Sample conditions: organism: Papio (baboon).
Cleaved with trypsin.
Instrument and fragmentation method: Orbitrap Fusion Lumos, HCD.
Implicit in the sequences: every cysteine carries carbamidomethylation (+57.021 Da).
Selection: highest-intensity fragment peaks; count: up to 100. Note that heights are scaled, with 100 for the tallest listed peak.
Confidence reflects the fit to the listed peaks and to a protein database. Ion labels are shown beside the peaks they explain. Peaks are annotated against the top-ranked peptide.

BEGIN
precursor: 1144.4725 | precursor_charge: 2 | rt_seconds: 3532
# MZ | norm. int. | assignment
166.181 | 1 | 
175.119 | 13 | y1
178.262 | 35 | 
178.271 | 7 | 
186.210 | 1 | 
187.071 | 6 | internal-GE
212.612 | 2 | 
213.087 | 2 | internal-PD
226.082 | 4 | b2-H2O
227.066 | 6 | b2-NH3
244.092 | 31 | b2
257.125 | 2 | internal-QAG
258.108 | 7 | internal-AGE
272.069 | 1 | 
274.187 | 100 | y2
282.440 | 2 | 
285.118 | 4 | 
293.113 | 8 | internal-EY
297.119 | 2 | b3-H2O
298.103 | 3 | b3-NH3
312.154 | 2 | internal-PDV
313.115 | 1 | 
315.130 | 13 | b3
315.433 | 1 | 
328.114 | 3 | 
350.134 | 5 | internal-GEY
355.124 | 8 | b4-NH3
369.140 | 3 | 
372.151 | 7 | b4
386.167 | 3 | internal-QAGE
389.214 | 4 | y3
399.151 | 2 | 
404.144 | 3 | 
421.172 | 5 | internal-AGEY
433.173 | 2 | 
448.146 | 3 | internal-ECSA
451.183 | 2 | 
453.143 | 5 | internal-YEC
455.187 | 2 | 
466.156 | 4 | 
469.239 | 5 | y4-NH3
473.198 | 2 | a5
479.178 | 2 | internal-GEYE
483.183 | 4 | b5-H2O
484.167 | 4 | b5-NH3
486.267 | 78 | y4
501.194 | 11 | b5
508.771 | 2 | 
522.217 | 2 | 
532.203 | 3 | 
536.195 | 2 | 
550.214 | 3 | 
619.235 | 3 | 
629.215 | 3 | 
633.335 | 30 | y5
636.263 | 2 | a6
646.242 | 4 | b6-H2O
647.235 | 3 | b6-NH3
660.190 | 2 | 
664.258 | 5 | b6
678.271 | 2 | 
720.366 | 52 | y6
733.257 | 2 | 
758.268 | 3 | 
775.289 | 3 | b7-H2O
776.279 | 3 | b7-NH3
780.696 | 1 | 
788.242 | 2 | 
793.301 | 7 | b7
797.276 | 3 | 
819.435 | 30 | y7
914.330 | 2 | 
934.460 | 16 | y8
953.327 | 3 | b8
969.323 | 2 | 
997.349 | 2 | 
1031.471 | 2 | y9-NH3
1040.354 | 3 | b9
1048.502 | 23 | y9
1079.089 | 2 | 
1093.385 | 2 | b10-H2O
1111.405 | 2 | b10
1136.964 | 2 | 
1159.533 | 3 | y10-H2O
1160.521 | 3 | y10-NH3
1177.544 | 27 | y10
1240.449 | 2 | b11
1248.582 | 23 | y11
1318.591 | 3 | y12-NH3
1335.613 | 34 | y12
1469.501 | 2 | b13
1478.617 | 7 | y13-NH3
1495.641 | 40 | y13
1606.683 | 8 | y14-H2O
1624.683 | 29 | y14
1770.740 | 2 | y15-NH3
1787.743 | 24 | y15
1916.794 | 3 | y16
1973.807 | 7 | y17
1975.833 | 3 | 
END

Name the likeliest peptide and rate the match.
1. DQAGEYECSAENDVSFPDVR [0.99]

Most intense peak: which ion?
The peak at m/z 274.187 is the ion y2, which here means the last 2 residues (VR), charge 1+.

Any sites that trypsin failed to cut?
Missed cleavages: none.

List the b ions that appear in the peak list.
b2, b3, b4, b5, b6, b7, b8, b9, b10, b11 and b13.

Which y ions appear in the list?
y1, y2, y3, y4, y5, y6, y7, y8, y9, y10, y11, y12, y13, y14, y15, y16 and y17.